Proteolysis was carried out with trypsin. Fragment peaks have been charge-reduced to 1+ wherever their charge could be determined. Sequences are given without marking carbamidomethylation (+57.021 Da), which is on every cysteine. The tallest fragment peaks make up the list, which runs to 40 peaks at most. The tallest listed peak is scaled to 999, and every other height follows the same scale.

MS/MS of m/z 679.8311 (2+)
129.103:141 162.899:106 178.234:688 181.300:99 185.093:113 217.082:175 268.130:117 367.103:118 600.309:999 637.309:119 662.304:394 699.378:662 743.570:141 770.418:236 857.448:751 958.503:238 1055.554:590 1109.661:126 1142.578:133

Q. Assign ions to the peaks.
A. y6 (600.309) | y7 +V (699.378) | y8 +A (770.418) | y9 +S (857.448) | y10 +T (958.503) | y11 +P (1055.554) | y12 +S (1142.578) | b2 +SE (217.082) | internal SP (185.093)

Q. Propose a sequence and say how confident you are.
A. SESPTSAVGAEAPR
ID confidence: secure
Alternatives: nothing close

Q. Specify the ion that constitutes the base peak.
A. Assignment for m/z 600.309: y6, i.e. the last 6 residues (GAEAPR), charge 1+.